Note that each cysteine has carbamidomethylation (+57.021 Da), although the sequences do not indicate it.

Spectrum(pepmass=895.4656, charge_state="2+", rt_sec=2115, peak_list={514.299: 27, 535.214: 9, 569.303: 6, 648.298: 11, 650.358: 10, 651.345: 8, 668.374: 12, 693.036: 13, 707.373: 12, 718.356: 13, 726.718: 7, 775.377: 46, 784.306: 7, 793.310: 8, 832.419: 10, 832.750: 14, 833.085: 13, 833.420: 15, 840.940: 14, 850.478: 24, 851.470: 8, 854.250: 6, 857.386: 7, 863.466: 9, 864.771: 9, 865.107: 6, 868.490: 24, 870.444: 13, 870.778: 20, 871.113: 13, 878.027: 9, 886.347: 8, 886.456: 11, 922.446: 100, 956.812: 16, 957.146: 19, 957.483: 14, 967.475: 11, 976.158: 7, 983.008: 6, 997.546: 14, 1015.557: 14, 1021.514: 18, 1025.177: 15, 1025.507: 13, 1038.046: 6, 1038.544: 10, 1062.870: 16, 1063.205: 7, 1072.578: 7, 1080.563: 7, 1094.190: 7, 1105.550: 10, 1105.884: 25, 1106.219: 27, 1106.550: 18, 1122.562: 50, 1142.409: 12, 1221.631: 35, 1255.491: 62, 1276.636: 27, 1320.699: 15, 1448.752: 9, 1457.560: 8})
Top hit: GQGVQVVTVFGGM[+15.9949]PIER - very strong
Calculated mass: 1788.9193 Da
Mass error: -1.5 ppm
Explained intensity: 47%
Backbone bonds with an ion: 9 of 16
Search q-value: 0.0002
Taxon: Staphylococcus aureus
Measured neutral mass: 1788.917 Da
Stretches of unproven order: G1-V4, G12-M13, P14-R17
What each peak is:
514.299  y4
718.356  y6
775.377  y7
922.446  y8
1021.514  y9
1122.562  y10
1221.631  y11
1320.699  y12
1448.752  y13
569.303  b6
668.374  b7
868.490  b9
1015.557  b10
1072.578  b11
1276.636  b13
650.358  b7-H2O
651.345  b7-NH3
850.478  b9-H2O
851.470  b9-NH3
997.546  b10-H2O
863.466  precursor-CH4SO^2
886.456  precursor-H2O^2

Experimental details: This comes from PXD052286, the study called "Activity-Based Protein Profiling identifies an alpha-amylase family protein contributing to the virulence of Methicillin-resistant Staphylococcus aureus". The sample was prepared from Staphylococcus aureus. Recorded for this sample: strain: USA300 JE2; material: cells; medium: tryptic soy agar with 100 mM MgCl2; time: 24 h growth; extract: streptavidin enrichment of probe-labelled proteins. The digestion used trypsin. Spectra were recorded on LTQ Orbitrap using CID fragmentation.